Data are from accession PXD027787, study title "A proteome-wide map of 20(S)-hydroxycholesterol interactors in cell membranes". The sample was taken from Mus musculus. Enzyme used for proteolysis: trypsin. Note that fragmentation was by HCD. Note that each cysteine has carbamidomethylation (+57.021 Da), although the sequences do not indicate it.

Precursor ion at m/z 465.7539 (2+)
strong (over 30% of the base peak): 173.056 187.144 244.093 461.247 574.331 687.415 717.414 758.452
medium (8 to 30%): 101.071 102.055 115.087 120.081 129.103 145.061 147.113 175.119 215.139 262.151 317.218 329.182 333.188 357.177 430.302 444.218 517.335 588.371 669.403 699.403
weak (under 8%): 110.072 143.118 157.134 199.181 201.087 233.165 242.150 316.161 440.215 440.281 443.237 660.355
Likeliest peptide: [+43.0058]-EALLQASR
Assignment confidence: 0.90
Alternatives: nothing close
Formula: C38H67N13O14
Error: +0.2 ppm
Cleavages seen: 7 of 7
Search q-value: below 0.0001
Source protein: Moesin (Msn, P26041)
Species: Mus musculus
Neutral mass: 929.493 Da
Annotated peaks: {"imm Q": 101.071, "imm E": 102.055, "a1": 145.061, "b1": 173.056, "y1": 175.119, "internal LQ": 242.150, "b2": 244.093, "y2": 262.151, "y3-NH3": 316.161, "a3": 329.182, "y3": 333.188, "b3": 357.177, "y4-H2O": 443.237, "y4-NH3": 444.218, "y4": 461.247, "y5": 574.331, "y6-H2O": 669.403, "y6": 687.415, "y7": 758.452}